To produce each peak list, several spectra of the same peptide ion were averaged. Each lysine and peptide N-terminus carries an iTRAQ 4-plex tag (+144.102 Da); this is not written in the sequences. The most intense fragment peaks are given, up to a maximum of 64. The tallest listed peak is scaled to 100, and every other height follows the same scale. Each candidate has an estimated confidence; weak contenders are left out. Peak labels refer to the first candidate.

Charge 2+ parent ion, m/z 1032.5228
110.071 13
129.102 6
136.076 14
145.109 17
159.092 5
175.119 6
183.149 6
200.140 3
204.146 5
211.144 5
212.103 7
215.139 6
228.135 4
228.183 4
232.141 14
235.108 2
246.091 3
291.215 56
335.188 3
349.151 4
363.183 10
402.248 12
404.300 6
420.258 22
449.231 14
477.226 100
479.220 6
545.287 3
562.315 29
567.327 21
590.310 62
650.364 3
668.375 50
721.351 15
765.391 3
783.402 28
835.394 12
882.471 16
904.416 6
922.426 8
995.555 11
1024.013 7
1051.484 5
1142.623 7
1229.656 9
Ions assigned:
mz,ion
145.109,whole tag
200.140,NI-CO internal
204.146,a1
228.135,NI internal
232.141,b1
235.108,SF internal
246.091,MN internal
291.215,y1
335.188,a2
349.151,NSF internal
363.183,b2
402.248,y2-H2O
420.258,y2
449.231,a3
477.226,b3
562.315,a4
567.327,y3
590.310,b4
650.364,y4-H2O
668.375,y4
721.351,b5
765.391,y5-H2O
783.402,y5
835.394,b6
882.471,y6
904.416,b7-H2O
922.426,b7
995.555,y7
1024.013,parent-NH3(2+)
1051.484,b8-H2O
1142.623,y8
1229.656,y9
Match: SMNIMNSFLVDTFEK
Reliability: confident
PTMs: only the fixed ones | Elemental formula: C86[13C]6H146N20[15N]2O27S2 | Bond coverage: 14 of 14 | Residues whose order the peaks leave open: none

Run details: The sample under study is from Plasmodium falciparum. Fragmentation method: HCD.